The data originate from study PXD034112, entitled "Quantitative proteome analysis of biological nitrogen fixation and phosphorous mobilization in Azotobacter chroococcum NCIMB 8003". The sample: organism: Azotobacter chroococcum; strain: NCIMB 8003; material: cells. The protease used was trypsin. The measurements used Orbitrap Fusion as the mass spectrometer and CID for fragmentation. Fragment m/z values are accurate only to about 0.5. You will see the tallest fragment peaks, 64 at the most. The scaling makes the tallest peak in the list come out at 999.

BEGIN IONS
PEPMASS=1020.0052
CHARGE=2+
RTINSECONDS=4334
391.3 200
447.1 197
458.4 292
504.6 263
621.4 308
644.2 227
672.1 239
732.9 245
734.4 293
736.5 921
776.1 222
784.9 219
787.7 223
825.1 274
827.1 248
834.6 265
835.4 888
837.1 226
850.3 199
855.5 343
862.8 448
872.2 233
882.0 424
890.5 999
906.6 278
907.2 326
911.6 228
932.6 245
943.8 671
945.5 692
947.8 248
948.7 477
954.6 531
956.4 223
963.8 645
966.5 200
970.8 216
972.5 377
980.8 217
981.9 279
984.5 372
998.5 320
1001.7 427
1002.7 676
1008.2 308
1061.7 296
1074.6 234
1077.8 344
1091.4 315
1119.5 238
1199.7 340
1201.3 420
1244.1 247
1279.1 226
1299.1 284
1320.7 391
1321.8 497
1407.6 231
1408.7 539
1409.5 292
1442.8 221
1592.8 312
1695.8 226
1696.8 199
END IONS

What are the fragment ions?
* 458.4 = y4
* 621.4 = y5 +Y
* 736.5 = y6 +D
* 835.4 = y7 +V
* 948.7 = y8 +I
* 1320.7 = y11 +DEQ
* 1407.6 = y12 +S
* 1592.8 = y14 +GQ
* 447.1 = b4
* 1091.4 = b10

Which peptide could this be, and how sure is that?
M[Oxidation]LGEGQSDEQIVDYLVAR (almost certain, 99%)

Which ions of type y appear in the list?
y4, y5, y6, y7, y8, y11, y12 and y14.

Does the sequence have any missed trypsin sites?
The peptide contains none.